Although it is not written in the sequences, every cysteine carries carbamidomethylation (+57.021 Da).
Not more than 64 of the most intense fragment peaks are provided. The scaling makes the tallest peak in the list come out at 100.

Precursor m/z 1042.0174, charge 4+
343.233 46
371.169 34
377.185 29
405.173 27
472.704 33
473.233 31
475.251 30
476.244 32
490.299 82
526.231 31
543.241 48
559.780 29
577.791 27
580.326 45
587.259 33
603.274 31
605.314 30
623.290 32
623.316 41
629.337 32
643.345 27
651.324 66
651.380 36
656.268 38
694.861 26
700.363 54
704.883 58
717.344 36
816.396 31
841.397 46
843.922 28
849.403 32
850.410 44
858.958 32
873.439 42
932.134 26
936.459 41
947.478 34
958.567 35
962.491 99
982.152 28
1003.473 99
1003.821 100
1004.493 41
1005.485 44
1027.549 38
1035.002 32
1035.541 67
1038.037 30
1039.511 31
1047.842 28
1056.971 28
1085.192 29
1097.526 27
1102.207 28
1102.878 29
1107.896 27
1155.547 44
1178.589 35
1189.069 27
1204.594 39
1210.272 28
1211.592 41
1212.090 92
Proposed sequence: YVGGVSANTLPVPMMNIINGGSHSDAPIAFQEFM[+15.9949]IFPVK 60%
Explained peaks: 343.233 -> y3, 377.185 -> b4, 476.244 -> b5, 490.299 -> y4, 577.791 -> y9++, 651.324 -> y10++, 849.403 -> b9, 962.491 -> b10, 1097.526 -> y20++, 1155.547 -> b23++

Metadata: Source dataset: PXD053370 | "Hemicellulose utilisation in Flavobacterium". The biological source of the sample is Flavobacterium sp. F52. Conditions of this sample: strain: DSM2064 (UW101); material: whole cells; medium: minimal A medium with glucose. The digest was prepared with trypsin. Data were collected on Orbitrap Fusion.